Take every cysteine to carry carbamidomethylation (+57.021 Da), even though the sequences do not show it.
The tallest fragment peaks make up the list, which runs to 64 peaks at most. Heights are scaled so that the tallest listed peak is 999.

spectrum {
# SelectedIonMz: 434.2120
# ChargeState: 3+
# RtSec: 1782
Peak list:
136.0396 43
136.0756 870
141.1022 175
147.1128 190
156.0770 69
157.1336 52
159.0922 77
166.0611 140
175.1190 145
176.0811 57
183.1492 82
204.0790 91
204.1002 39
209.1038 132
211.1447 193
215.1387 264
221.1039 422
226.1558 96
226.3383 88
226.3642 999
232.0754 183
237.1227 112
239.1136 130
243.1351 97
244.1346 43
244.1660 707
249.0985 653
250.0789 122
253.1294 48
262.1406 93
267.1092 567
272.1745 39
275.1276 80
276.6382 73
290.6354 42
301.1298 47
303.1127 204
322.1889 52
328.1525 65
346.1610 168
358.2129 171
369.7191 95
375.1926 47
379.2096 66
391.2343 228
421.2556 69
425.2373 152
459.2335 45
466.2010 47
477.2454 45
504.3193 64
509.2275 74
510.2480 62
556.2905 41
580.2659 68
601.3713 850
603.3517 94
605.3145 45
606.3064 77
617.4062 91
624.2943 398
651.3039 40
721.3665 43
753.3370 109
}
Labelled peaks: y3 +HYF = 466.2010, y6 +ALA = 721.3665, b2 +AH = 209.1038, b3 +H = 346.1610, b4 +Y = 509.2275, b5 +A = 580.2659, b5²⁺ = 290.6354, b6 +A = 651.3039, b3-H2O = 328.1525, Imm-Y = 136.0756
Potential peptides:
  AHHYAALAHYF (confidence 60%)
Precursor neutral mass: 1299.614 Da

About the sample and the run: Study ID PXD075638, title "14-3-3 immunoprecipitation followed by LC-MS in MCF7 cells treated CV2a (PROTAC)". This one is from Homo sapiens. Conditions of this sample: strain: MCF7; material: cells; extract: pan-14-3-3 immunoprecipitation. Digest: trypsin. Acquisition: HCD on Orbitrap Exploris 480.